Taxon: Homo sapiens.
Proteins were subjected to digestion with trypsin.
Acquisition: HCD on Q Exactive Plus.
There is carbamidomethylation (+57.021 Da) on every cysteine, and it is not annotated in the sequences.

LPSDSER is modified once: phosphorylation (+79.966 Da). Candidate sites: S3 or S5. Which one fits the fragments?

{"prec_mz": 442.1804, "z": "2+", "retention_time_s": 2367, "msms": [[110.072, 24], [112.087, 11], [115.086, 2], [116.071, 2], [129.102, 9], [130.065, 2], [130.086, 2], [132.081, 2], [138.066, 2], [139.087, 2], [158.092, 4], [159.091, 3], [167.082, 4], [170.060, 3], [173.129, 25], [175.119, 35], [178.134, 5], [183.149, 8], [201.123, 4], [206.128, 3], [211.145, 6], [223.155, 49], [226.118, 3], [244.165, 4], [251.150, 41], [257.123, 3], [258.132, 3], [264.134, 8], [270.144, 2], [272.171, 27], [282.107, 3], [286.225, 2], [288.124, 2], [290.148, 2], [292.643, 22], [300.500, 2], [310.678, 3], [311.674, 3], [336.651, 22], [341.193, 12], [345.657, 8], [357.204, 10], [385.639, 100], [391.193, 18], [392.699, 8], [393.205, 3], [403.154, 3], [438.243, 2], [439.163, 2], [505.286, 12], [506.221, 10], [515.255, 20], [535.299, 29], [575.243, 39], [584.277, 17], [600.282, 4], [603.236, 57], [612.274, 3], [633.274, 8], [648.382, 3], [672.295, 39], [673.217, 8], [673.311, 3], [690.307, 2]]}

Result: site S3, LPS[Phospho]DSER. S3, not S5, is consistent with y3 at 391.193 and y4 at 506.221.

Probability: 0.99
Peak identities: imm R-17 (112.09) | y1-17 (158.09) | y1 (175.12) | a2 (183.15) | b2 (211.15) | y5-98^2+ (288.12) | y6-98^2+ (336.65) | y6^2+ (385.64) | y3 (391.19) | y4 (506.22) | y5-98 (575.24) | y6-98 (672.30) | y5 (673.22)